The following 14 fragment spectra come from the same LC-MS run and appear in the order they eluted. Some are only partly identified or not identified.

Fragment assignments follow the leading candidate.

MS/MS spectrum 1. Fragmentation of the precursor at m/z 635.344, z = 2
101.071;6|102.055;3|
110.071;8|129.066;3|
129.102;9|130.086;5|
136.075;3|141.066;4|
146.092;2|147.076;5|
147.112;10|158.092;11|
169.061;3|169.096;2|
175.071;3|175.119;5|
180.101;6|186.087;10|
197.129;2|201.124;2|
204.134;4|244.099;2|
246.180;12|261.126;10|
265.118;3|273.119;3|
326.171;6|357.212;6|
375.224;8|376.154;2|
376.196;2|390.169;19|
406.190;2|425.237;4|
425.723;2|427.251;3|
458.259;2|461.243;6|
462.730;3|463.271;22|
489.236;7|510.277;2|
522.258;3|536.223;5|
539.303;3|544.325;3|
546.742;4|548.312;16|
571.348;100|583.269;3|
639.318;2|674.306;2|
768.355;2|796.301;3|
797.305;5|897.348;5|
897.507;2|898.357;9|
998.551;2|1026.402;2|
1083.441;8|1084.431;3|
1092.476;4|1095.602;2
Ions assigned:
mz,ion
110.07,Imm-H
129.10,y1-H2O
130.09,y1-NH3
147.08,a2
147.11,y1
175.07,b2
246.18,y2
539.30,y9-H2O^2+
548.31,y9^2+
897.51,y7
998.55,y8
1095.60,y9
Possible peptides:
1. SSPTDKH[+57.0215]TLVK 40%
2. SSPTDK[+57.0215]HTLVK 25%
The fragments leave the site open.
Precursor neutral mass: 1268.673 Da

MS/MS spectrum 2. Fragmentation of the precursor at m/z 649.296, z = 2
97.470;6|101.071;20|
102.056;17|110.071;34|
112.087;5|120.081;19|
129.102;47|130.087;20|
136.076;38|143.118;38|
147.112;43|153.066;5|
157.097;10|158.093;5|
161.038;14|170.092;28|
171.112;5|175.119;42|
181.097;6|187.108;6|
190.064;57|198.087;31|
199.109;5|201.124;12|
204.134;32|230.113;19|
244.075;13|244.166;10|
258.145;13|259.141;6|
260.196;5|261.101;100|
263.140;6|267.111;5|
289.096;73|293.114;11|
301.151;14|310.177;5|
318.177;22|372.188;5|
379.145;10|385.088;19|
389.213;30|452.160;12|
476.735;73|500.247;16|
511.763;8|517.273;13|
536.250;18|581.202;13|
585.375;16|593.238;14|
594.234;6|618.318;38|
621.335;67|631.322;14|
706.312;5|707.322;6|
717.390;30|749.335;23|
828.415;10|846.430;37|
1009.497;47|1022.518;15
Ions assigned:
mz,ion
101.07,Imm-Q
102.06,Imm-E
129.10,y1-H2O
130.09,y1-NH3
136.08,Imm-Y
147.11,y1
187.11,y2-NH3
190.06,a1
201.12,internal-VT
204.13,y2
230.11,internal-TQ
259.14,y5^2+
261.10,a2
289.10,b2
293.11,internal-YE
301.15,y3-NH3
318.18,y3
372.19,y4-NH3
389.21,y4
452.16,b3
500.25,y5-NH3
517.27,y5
581.20,b4
618.32,y6
717.39,y7
828.42,y8-H2O
846.43,y8
1009.50,y9
Possible peptides:
1. [+57.0215]-C[+57.0215]AYEVTQANGK 70%
Precursor neutral mass: 1296.577 Da

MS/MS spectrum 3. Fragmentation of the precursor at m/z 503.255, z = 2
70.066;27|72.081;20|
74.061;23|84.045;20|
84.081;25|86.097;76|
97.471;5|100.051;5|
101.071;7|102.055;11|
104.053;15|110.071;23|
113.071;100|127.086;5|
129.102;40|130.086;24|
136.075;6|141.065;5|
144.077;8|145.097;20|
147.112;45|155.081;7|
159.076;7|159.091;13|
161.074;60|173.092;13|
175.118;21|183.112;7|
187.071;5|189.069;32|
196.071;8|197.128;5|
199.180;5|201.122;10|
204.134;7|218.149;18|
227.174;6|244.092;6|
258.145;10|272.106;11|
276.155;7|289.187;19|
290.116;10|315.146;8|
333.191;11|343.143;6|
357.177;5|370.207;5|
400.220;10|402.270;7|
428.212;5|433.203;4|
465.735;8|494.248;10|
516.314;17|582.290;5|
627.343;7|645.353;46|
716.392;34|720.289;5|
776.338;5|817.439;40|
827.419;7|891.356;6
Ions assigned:
mz,ion
74.06,Imm-T
84.05,Imm-E-H2O
84.08,Imm-K-NH3
86.10,Imm-L/I
102.06,Imm-E
104.05,Imm-M
129.10,y1-H2O
130.09,y1-NH3
145.10,internal-TA-CO
147.11,y1
155.08,internal-TA-H2O
161.07,a2
173.09,internal-TA
189.07,b2
201.12,y2-NH3
218.15,y2
244.09,internal-EN
272.11,b3-H2O
289.19,y3
290.12,b3
343.14,b4-H2O
357.18,internal-ENL
370.21,internal-NLAA
400.22,y8-H2O^2+
402.27,y4
428.21,internal-AENL
465.74,y9-H2O^2+
494.25,p-H2O^2+
516.31,y5
627.34,y6-H2O
645.35,y6
716.39,y7
817.44,y8
Possible peptides:
1. GMTAENLAAK 99%
Monoisotopic mass: 1004.4961 Da
Share of listed intensity explained: 65%
Bond coverage: 8 of 9
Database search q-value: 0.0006
Precursor neutral mass: 1004.495 Da

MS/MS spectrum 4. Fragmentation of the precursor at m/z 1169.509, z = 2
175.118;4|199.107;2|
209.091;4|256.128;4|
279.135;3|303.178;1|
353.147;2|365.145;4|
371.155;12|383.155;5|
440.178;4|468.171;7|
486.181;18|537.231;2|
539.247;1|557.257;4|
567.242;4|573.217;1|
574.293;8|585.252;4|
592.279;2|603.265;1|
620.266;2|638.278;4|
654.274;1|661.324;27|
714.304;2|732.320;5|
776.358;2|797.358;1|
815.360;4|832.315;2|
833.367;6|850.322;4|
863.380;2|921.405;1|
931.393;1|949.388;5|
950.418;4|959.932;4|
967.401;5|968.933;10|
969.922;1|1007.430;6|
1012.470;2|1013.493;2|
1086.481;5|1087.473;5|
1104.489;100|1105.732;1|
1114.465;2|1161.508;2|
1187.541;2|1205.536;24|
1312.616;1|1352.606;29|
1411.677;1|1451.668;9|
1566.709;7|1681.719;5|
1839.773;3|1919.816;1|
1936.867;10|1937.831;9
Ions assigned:
mz,ion
175.12,y1
199.11,a2
209.09,b2-H2O
256.13,internal-PGT
303.18,y2
371.16,internal-PGTD
383.16,b4-H2O
486.18,internal-PGTDD
537.23,b6-H2O
557.26,y5-NH3
574.29,y5
585.25,internal-PGTDDV
603.27,y12^2+
638.28,b7-H2O
661.32,y6
776.36,y7
863.38,y8
950.42,y9
959.93,y19-H2O^2+
967.40,b10-H2O
968.93,y19^2+
1007.43,y10
1086.48,y11-H2O
1087.47,y11-NH3
1104.49,y11
1114.47,b11-H2O
1187.54,y12-H2O
1205.54,y12
1352.61,y13
1451.67,y14
1566.71,y15
1681.72,y16
1839.77,y18
1919.82,y19-NH3
1936.87,y19
Possible peptides:
1. EPSSPGTDDVFTPGSSDSPSSQR isolated at M+1 99%
Monoisotopic mass: 2336.0040 Da
Share of listed intensity explained: 80%
Bond coverage: 16 of 22
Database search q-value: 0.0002
Precursor neutral mass: 2337.003 Da (M+1 peak)

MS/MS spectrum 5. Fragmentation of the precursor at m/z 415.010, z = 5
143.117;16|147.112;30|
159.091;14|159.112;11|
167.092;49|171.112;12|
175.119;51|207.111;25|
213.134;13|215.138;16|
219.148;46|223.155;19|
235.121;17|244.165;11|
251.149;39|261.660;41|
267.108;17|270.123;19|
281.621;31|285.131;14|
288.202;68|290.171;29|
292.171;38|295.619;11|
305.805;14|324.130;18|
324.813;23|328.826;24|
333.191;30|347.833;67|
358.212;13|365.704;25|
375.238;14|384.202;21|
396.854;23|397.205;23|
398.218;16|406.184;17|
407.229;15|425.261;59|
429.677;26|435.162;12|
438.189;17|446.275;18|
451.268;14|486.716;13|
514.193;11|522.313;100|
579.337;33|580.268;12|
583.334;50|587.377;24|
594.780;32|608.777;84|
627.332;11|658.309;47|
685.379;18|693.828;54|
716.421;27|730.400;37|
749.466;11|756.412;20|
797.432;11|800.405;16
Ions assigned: nothing assigned
Possible peptides: unknown
Precursor neutral mass: 2070.014 Da

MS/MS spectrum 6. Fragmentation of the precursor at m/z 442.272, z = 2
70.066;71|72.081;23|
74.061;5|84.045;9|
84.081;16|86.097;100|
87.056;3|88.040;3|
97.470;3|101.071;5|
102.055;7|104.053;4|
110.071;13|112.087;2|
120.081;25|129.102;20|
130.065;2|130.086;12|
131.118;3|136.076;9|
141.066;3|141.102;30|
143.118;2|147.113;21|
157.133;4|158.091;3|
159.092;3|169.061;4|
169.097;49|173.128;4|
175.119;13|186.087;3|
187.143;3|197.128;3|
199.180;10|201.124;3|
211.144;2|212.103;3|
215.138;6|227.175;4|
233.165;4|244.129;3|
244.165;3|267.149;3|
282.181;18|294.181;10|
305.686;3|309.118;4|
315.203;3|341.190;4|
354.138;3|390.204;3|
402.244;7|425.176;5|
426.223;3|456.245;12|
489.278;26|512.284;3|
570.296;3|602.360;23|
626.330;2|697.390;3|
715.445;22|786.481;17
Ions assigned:
mz,ion
70.07,Imm-P
86.10,Imm-L/I
112.09,Imm-R-NH3
141.10,a2
158.09,y1-NH3
169.10,b2
173.13,internal-LS-CO
175.12,y1
199.18,internal-LL-CO
201.12,internal-LS
227.18,internal-LL
282.18,b3
402.24,y4
489.28,y5
602.36,y6
715.45,y7
786.48,y8
Possible peptides:
1. PALLSGGLR 99%
Monoisotopic mass: 882.5287 Da
Share of listed intensity explained: 58%
Bond coverage: 6 of 8
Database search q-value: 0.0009
Precursor neutral mass: 882.529 Da

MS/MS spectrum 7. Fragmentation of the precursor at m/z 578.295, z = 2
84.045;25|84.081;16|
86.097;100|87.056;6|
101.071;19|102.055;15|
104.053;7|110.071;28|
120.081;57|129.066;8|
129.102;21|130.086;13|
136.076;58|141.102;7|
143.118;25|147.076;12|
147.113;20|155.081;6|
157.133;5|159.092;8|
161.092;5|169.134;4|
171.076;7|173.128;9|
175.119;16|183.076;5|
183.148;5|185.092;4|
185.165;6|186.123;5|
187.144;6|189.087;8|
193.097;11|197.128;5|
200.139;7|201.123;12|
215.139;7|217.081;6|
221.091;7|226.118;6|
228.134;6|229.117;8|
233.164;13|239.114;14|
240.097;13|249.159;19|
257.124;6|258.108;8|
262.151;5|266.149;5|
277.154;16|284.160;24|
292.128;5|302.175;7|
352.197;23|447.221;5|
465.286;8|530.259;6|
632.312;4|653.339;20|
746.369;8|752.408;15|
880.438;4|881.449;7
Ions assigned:
mz,ion
84.05,Imm-E-H2O
86.10,Imm-L/I
101.07,Imm-Q
102.06,Imm-E
110.07,Imm-H
120.08,Imm-F
129.07,y2-H2O
147.08,y2
239.11,b2
257.12,y3-H2O
258.11,y3-NH3
352.20,b3
530.26,internal-PGFVE
653.34,b6
752.41,b7
881.45,b8
Possible peptides:
1. THLPGFVEQAG 85%
Monoisotopic mass: 1154.5720 Da
Share of listed intensity explained: 43%
Bond coverage: 6 of 10
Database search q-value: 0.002
Precursor neutral mass: 1154.575 Da

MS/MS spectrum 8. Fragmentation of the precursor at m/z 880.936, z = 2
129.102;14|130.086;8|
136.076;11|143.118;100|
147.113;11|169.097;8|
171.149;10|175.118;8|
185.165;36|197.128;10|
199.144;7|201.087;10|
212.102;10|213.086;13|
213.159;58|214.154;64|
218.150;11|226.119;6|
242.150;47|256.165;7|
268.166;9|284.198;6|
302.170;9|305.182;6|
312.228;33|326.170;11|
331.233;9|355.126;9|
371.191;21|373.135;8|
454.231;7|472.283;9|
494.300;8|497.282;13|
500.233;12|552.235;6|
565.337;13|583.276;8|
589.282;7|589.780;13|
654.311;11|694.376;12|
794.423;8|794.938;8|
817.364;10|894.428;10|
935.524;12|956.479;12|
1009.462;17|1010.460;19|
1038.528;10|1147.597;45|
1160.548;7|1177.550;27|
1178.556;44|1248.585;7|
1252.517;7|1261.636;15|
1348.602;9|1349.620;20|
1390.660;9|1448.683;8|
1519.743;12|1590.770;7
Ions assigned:
mz,ion
129.10,y1-H2O
130.09,y1-NH3
136.08,Imm-Y
143.12,a1
147.11,y1
201.09,internal-AE
212.10,internal-NP
213.09,internal-PD
214.15,a2
218.15,y2
242.15,b2
326.17,internal-PDL
331.23,y3
355.13,internal-EEN-H2O
371.19,b3
373.14,internal-EEN
454.23,internal-PDLQ
494.30,y4
500.23,b4
565.34,y5
583.28,internal-PDLQE
654.31,internal-PDLQEA
694.38,y6
935.52,y8
1147.60,y10
1261.64,y11
1390.66,y12
1519.74,y13
1590.77,y14
Possible peptides:
1. [+57.0215]-LAEENPDLQEAYIAK 85%
Monoisotopic mass: 1759.8628 Da
Share of listed intensity explained: 52%
Bond coverage: 12 of 14
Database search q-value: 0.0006
Precursor neutral mass: 1759.857 Da

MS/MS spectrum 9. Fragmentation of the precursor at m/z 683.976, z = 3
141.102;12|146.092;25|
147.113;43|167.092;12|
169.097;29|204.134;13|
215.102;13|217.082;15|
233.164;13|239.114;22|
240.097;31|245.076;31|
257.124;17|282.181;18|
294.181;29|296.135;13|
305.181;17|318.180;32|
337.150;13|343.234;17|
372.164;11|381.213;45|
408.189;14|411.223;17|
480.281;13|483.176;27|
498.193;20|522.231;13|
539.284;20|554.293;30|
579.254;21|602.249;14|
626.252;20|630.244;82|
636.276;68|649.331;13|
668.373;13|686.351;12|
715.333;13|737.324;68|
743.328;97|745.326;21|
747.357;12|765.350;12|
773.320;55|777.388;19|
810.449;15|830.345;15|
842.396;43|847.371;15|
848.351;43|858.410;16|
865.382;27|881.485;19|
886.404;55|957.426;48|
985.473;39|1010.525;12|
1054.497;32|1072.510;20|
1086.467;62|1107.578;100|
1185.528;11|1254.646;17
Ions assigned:
mz,ion
147.11,y1
167.09,a1
204.13,y2
215.10,internal-VD
217.08,internal-DE-CO
245.08,internal-DE
305.18,y3
372.16,b6^2+
483.18,b4
522.23,y5
579.25,y6
602.25,a5
630.24,b5
636.28,y7
715.33,a6
737.32,y8
743.33,b6
842.40,b7
847.37,y9-H2O
848.35,y9-NH3
865.38,y9
957.43,b8
1086.47,b9
1185.53,b10
Possible peptides:
1. H[+57.0215]GC[+57.0215]AFLVDEVQTGGGC[+57.0215]TGK 50%
2. [+57.0215]-HGC[+57.0215]AFLVDEVQTGGGC[+57.0215]TGK 20%
The fragments leave the site open.
Precursor neutral mass: 2048.906 Da

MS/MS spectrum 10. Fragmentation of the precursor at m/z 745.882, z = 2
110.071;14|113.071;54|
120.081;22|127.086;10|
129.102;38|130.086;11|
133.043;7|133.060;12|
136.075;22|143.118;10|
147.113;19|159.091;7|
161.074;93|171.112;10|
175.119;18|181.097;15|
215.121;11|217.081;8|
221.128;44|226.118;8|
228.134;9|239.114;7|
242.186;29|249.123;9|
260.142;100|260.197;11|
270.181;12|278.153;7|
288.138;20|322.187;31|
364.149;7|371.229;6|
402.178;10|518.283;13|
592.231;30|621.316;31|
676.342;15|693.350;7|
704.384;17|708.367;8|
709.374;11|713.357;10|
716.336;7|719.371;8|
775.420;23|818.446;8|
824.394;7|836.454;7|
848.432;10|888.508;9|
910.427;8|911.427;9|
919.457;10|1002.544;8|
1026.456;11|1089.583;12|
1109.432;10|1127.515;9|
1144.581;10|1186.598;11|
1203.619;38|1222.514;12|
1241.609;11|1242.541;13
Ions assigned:
mz,ion
129.10,y1-H2O
130.09,y1-NH3
147.11,y1
161.07,a1
242.19,y2-H2O
260.14,a2
260.20,y2
288.14,b2
371.23,y3-H2O
402.18,b3
518.28,y4
704.38,y6
716.34,b6
775.42,y7
888.51,y8
1002.54,y9
1089.58,y10
1186.60,y11-NH3
1203.62,y11
Possible peptides:
1. [+57.0215]-MVNSNLASVEELK 60%
2. M[+57.0215]VNSNLASVEELK 5%
The fragments leave the site open.
Precursor neutral mass: 1489.749 Da

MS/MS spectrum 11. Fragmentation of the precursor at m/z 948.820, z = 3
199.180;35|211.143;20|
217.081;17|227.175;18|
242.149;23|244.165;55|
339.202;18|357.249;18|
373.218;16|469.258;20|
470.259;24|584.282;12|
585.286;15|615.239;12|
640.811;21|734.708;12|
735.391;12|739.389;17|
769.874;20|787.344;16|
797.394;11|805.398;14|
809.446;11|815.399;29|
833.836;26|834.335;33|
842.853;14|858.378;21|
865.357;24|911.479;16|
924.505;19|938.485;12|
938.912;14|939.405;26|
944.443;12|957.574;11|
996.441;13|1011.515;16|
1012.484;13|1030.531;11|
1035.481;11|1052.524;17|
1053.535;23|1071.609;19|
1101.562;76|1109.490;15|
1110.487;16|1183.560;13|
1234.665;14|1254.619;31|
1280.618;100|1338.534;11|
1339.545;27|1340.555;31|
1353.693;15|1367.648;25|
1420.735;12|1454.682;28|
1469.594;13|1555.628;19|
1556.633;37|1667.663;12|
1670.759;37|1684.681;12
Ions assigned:
mz,ion
242.15,b2
244.17,y2
357.25,y3
739.39,b6
944.44,b15^2+
957.57,y9
1035.48,b17-H2O^2+
1053.54,y18^2+
1071.61,y10
1234.67,y11
1420.74,y13
Possible peptides:
1. IQFHNVK[+58.0055]PEC[+57.0215]LDAYNSLTEAVLPK 30%
Precursor neutral mass: 2843.438 Da

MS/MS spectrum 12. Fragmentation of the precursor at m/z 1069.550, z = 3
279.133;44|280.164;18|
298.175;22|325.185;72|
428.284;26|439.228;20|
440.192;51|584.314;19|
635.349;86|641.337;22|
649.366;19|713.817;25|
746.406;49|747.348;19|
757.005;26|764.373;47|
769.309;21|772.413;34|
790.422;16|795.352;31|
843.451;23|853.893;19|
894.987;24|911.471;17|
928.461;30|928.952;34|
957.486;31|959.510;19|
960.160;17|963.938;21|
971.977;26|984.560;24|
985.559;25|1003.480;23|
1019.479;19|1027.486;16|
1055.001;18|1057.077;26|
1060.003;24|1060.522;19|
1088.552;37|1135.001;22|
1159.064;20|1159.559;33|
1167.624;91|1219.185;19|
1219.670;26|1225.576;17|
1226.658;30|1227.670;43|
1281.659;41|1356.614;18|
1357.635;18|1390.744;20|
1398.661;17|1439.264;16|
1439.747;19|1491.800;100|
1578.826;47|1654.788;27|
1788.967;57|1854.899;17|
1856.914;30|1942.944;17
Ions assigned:
mz,ion
280.16,internal-PLS-H2O
298.18,internal-PLS
325.19,internal-NPL
439.23,internal-NPLN
440.19,internal-PPMN
584.31,y10^2+
635.35,y5
641.34,y11^2+
649.37,internal-PLNPLN
746.41,y13^2+
769.31,b7
772.41,y6
843.45,y7
894.99,y16^2+
957.49,y8
1057.08,y19^2+
1167.62,y10
1219.67,y22^2+
1281.66,y11
1390.74,y25^2+
1439.26,y26^2+
1491.80,y13
1578.83,y14
1788.97,y16
Possible peptides:
1. EEAPPMNPLN[+0.9840]PLNPLSPLNPLNAHPSLYR 70%
2. EEAPPMN[+0.9840]PLNPLNPLSPLNPLNAHPSLYR 10%
The fragments leave the site open.
Precursor neutral mass: 3205.628 Da

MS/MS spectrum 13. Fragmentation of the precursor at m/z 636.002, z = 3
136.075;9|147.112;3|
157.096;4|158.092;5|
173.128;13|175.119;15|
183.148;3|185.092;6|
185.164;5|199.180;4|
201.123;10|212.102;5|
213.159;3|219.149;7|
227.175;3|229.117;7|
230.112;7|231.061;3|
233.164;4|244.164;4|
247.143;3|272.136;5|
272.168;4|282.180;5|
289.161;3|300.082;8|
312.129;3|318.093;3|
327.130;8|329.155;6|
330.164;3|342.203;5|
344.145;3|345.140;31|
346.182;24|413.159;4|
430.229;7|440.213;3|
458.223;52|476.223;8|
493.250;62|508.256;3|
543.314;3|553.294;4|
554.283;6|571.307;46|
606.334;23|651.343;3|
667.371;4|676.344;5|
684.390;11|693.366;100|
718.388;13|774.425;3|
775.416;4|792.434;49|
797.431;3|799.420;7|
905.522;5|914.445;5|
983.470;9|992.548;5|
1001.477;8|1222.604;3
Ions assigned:
mz,ion
158.09,y1-NH3
173.13,internal-SL-CO
175.12,y1
185.16,internal-LV-CO
199.18,internal-LL-CO
201.12,internal-SL
212.10,b2-H2O
213.16,internal-LV
227.18,internal-LL
229.12,internal-DL
230.11,b2
231.06,internal-DD
272.14,y2-NH3
289.16,y2
300.08,internal-DDS-H2O
318.09,internal-DDS
327.13,b3-H2O
329.16,y3-NH3
330.16,internal-TDL
342.20,internal-DLL
344.15,internal-LDD
345.14,b3
346.18,y3
430.23,a4
440.21,b4-H2O
458.22,b4
476.22,y4-NH3
493.25,y4
543.31,a5
553.29,b5-H2O
571.31,b5
606.33,y5
676.34,y6-NH3
684.39,b6
693.37,y6
774.43,y7-H2O
792.43,y7
799.42,b7
905.52,y8
914.45,b8
983.47,b9-H2O
992.55,y9
1001.48,b9
1222.60,y11
Possible peptides:
1. [+57.0215]-ATDLLLDDSLVSLFGNR 70%
Precursor neutral mass: 1904.984 Da

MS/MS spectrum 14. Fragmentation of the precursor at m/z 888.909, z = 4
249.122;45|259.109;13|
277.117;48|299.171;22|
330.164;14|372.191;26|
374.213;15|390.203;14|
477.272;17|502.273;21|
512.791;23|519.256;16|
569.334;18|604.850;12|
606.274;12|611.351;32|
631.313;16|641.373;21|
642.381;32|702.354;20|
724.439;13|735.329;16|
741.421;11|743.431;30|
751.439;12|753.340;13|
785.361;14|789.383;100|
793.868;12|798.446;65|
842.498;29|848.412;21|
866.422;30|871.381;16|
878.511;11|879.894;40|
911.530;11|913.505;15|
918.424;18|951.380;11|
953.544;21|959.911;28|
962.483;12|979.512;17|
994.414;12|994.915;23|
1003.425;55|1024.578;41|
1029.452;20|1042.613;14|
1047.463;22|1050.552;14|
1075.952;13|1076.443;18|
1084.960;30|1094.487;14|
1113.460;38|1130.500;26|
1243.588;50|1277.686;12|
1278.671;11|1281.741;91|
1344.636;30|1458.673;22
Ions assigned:
mz,ion
390.20,y3
519.26,y4
848.41,b6
866.42,y7
871.38,y15^2+
962.48,b16^2+
Possible peptides:
1. NWVERYYSDIGKMPAISDQDMN[+0.9840]AYLAEQSR isolated at M+1 35%
2. NWVERYYSDIGKMPAISDQ[+0.9840]DMNAYLAEQSR isolated at M+1 15%
3. NWVERYYSDIGKMPAISDQDMNAYLAEQSR isolated at M+2 5%
Deamidation and a 13C precursor both add about 1 Da.
Precursor neutral mass: 3551.607 Da (M+1 peak)

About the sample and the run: Derived from Mus musculus. Protease: trypsin. Acquisition: HCD on Q Exactive Plus.